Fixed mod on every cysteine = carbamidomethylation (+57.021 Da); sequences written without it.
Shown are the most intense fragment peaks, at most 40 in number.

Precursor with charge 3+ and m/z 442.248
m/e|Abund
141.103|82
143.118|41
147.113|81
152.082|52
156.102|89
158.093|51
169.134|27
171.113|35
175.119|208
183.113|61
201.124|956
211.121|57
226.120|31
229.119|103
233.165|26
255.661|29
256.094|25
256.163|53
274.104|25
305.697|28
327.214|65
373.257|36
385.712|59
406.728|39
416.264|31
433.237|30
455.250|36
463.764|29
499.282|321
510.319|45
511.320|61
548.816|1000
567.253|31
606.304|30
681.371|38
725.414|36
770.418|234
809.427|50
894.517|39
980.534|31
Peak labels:
ion	m/z
int. VA-CO	143.12
y1-NH3	158.09
int. VA	171.11
y1	175.12
a2	201.12
int. PQ	226.12
b2	229.12
int. VAR	327.21
y6++	385.71
y3	416.26
y7++	463.76
y8++	499.28
y9++	548.82
y6	770.42
y8-NH3	980.53
Interpretation: DIVARPQEQIR
Confidence: secure, 99%
Modified residues: none
Theoretical neutral mass: 1323.7259 Da
Bond coverage: 6 of 10
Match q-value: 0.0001
From protein: Uncharacterized protein (101746276, A0A8R2AKH1)
Protein positions: 268-278
Protein's organism: Bombyx mori
Neutral mass: 1323.722 Da

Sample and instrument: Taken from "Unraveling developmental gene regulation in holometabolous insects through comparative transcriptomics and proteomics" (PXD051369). The biological material was derived from Bombyx mori. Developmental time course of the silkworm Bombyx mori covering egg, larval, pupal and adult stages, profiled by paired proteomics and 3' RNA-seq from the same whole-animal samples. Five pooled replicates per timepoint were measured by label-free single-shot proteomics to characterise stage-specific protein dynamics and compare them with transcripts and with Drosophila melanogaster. Conditions of this sample: material: whole animal; time: pupa, day 3 post-pupation; stage: pupa. Cleavage enzyme: trypsin. The peptide ions were fragmented by HCD; the mass spectrometer was Orbitrap Exploris 480.